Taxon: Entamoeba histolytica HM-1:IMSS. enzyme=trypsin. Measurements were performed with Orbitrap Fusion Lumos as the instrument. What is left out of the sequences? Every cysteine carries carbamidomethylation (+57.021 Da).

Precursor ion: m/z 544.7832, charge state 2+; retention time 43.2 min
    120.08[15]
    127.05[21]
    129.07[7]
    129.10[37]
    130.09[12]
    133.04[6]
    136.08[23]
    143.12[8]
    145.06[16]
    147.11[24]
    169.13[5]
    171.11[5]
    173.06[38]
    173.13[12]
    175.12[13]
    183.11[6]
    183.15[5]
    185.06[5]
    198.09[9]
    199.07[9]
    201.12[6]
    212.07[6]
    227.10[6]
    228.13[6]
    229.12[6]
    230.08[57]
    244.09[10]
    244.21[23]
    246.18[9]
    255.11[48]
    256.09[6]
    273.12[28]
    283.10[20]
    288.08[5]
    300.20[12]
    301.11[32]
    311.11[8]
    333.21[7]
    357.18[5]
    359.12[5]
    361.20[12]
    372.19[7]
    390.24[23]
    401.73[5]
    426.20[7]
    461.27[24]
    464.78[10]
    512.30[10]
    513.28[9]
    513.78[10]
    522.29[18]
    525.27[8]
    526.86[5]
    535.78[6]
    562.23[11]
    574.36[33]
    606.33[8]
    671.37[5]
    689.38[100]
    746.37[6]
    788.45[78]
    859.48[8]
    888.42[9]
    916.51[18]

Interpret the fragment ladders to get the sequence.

Since the precursor at m/z 544.7832 has charge 2+, its neutral mass is 1087.552 Da.

y ladder, starting at 19.018 for water plus a proton, read from the C-terminus:
y1 147.11: +128.09 = K
y2 246.18: +99.07 = V
y3 333.21: +87.03 = S
y4 390.24: +57.03 = G
y5 461.27: +71.03 = A
y6 574.36: +113.09 = L/I
y7 689.38: +115.02 = D
y8 788.45: +99.07 = V
y ion 916.51: +128.06 = possibly Q, or A + G
MH+ exceeds the last y ion by 172.05, corresponding to possibly D + G

For the b series, read from the N-terminus and start from a proton (1.007):
b2 173.06: +172.05 = possibly D + G
b3 230.08: +57.02 = G
b4 301.11: +71.03 = A

So far the sequence reads [172.05 Da]GAVDLAGSVK, with masses in place of the unread parts. I and L are not distinguished.

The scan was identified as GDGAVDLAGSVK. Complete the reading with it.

172.05: GD, 172.048 by calculation
Calculated mass 1087.551 Da; observed 1087.552 Da.

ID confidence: 0.99
What each peak is: 129.07 int GA; 129.10 y_1-H2O; 130.09 y_1-NH3; 143.12 int AV-CO; 145.06 a_2; 147.11 y_1; 171.11 int AV; 173.06 b_2; 201.12 int DL-CO; 212.07 b_3-H2O; 228.13 int GAV; 229.12 int DL; 230.08 b_3; 244.09 int DGA; 246.18 y_2; 273.12 a_4; 283.10 b_4-H2O; 301.11 b_4; 333.21 y_3; 357.18 int DLAG; 390.24 y_4; 461.27 y_5; 535.78 p-H2O++; 574.36 y_6; 671.37 y_7-H2O; 689.38 y_7; 788.45 y_8; 916.51 y_10